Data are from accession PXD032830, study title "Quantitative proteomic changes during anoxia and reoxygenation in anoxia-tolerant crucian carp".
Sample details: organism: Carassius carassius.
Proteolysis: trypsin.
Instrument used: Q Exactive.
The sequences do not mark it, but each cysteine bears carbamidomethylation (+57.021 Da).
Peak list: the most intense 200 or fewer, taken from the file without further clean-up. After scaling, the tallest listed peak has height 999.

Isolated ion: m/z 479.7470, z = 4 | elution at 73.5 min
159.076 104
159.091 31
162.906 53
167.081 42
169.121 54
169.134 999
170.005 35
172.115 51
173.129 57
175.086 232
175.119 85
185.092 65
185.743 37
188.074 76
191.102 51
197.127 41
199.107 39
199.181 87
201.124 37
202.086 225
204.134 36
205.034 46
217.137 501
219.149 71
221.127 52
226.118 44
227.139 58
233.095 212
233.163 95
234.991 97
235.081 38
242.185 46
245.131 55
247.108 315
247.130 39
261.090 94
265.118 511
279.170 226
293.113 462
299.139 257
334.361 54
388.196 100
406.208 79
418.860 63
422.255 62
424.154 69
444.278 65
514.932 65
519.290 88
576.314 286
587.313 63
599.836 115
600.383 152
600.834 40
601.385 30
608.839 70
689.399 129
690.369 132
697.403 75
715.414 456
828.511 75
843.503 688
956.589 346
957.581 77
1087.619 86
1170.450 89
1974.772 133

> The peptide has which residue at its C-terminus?
Lysine, symbol K.

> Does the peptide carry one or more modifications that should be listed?
No.

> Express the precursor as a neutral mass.
It comes to 1914.959 Da, via (m/z − 1.00728) × 4.

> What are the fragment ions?
444.278: y4
600.383: y5
715.414: y6
843.503: y7
422.255: y7++
956.589: y8
1087.619: y9
608.839: y10++
690.369: y11++
514.932: y12+++
245.131: b2
242.185: y2-H2O
697.403: y6-H2O
599.836: y10-H2O++
217.137: a2
424.154: internal MEY
601.385: y5 isotope

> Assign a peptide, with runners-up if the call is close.
- LMEYYEMLKDRPSIK (confidence 99%)